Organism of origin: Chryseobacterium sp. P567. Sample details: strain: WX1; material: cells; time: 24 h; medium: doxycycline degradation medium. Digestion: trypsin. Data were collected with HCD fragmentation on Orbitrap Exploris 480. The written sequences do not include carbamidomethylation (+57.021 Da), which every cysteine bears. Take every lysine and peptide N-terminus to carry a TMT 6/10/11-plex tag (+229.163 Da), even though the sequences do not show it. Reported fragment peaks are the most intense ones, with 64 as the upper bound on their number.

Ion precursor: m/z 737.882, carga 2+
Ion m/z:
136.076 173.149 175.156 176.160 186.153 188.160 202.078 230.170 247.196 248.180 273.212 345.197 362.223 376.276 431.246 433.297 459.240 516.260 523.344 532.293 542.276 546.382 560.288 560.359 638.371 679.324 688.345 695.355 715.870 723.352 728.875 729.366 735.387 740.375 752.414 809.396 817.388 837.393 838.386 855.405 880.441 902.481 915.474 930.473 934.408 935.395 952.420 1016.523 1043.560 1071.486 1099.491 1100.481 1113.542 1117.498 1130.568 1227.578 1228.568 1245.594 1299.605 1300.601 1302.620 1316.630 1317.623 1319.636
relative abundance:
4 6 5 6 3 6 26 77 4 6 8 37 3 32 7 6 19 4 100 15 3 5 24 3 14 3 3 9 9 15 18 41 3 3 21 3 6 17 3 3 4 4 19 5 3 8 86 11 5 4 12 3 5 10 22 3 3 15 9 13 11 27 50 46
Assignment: DNTYNDFK
P(correct): 0.99
Mods: only the fixed ones
Elemental formula: C60[13C]8H101N13[15N]2O21
Explained intensity: 65%
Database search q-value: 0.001
Neutral mass: 1473.749 Da
Residues whose order the peaks leave open: none
Explained peaks:
immonium Y	136.076
tag ion	230.170
b1	345.197
y1	376.276
a2	431.246
b2	459.240
y2	523.344
a3	532.293
b3-H2O	542.276
b3	560.288
y3	638.371
a4	695.355
b4	723.352
precursor-H2O++	728.875
precursor-NH3++	729.366
y4-NH3	735.387
y4	752.414
a5	809.396
b5	837.393
y5	915.474
b6-H2O	934.408
b6-NH3	935.395
b6	952.420
y6	1016.523
b7	1099.491
y7-NH3	1113.542
y7	1130.568
Likely co-fragmented peptide: GGQSEEIIGK/2 at m/z 738.43, with y2 433.297, y3 546.382, b5 688.345, b6 817.388, b7 930.473, b8 1043.560